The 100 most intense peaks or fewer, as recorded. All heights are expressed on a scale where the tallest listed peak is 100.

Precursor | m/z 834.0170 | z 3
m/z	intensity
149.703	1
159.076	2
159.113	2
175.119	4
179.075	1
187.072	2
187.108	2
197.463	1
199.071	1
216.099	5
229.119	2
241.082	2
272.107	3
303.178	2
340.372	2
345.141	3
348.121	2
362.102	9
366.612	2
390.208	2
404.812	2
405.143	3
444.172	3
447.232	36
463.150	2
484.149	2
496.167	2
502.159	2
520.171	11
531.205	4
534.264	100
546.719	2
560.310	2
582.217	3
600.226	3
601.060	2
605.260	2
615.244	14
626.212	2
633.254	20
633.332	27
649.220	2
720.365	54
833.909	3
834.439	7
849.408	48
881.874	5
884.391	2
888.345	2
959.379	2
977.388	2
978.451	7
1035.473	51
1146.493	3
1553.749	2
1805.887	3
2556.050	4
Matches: {"GTMDDISQEEGSSQGEESVSGSQR": "firm, 99%"}
Chemical formula: C95H154N30O47S | Monoisotopic mass: 2499.0303 Da | Error: -0.5 ppm | Bonds covered: 15 of 23 | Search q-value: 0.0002 | Protein: Structural maintenance of chromosomes protein 1A (Smc1a, Q9CU62) | Species: Mus musculus | Observed mass: 2499.029 Da
Matched peaks: 159.08 b2; 159.11 int(SV-28); 175.12 y1; 187.07 int(EG); 187.11 int(SV); 216.10 int(SQ); 229.12 int(DI); 272.11 b3-18; 303.18 y2; 345.14 int(SQE); 348.12 int(TMD); 362.10 int(MDD); 390.21 y3; 405.14 b4; 444.17 int(QEEG); 447.23 y4; 463.15 int(TMDD); 502.16 b5-18; 520.17 b5; 534.26 y5; 605.26 a6; 615.24 b6-18; 633.25 b6; 633.33 y6; 720.37 y7; 849.41 y8; 881.87 y17-18(2+); 959.38 b9-18; 977.39 b9; 978.45 y9; 1035.47 y10; 1146.49 y11-17

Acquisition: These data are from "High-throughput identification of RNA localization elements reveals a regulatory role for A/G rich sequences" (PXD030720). In terms of species, the sample is from Mus musculus. Recorded for this sample: material: RNA pull-down eluate from differentiated neuronal cell lysate; extract: desthiobiotinylated RNA affinity purification. Digestion enzyme: trypsin. Analysis was carried out on Q Exactive HF. Charge deconvolution was applied to those fragments whose charge was readable.